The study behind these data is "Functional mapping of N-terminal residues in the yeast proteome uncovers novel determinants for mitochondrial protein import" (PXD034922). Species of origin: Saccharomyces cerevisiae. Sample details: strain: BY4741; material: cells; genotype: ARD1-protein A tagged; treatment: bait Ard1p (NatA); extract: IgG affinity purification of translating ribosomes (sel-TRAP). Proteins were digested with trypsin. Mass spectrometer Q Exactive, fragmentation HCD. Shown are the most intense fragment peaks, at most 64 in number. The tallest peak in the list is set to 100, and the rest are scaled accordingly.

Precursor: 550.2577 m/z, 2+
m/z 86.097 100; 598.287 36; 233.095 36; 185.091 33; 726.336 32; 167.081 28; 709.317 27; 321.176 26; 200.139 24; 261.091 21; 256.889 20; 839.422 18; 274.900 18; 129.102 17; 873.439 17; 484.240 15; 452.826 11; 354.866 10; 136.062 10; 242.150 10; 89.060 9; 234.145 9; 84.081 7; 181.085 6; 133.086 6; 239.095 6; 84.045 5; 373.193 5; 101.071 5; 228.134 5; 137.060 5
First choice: EMIQNYSSK (confidence 99%)
Formula: C46H74N12O17S; Calculated monoisotopic mass: 1098.5016 Da; Precursor mass error: -0.6 ppm; Residues the ladder does not order: E1-M2, S8-K9
Peaks accounted for:
234.145	y2
321.176	y3
484.240	y4
598.287	y5
726.336	y6
839.422	y7
261.091	b2
129.102	y1-H2O
709.317	y6-NH3
233.095	a2
242.150	int IQ
373.193	int MIQ
84.045	E-H2O immonium
84.081	K-NH3 immonium
86.097	L/I immonium
101.071	Q immonium